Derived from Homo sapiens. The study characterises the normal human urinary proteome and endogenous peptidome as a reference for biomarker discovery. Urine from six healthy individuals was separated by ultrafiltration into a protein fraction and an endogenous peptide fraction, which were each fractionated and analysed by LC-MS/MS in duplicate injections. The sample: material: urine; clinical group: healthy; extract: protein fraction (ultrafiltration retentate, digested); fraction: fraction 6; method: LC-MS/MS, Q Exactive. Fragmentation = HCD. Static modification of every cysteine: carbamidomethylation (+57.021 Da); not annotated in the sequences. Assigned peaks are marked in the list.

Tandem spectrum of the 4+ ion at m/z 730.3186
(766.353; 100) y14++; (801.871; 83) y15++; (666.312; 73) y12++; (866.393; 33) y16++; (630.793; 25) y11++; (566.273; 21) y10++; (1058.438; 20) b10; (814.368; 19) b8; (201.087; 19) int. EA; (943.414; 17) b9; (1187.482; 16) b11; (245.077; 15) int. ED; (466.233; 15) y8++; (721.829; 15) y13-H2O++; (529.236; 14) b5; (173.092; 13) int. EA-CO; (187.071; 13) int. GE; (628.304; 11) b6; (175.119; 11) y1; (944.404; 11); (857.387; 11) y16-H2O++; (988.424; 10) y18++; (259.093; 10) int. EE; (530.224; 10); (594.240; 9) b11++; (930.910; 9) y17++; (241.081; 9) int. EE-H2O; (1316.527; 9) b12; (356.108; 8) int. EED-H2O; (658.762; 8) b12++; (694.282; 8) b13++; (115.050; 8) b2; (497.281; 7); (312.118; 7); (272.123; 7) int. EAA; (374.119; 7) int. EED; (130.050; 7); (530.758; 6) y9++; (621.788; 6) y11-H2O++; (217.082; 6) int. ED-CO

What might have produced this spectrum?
{"GGEERVGEEDEEAAEAEAEAEEAERAR": "very strong"}

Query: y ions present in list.
y1, y8, y9, y10, y11, y12, y14, y15, y16, y17 and y18.

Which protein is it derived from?
Neurosecretory protein VGF (VGF, O15240), residues 373 to 399.

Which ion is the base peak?
The m/z 766.353 peak is y14++, meaning the last 14 residues (AEAEAEAEEAERAR), charge 2+.

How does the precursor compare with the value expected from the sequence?
That is an error of +0.3 ppm, since the calculated m/z is 730.3184.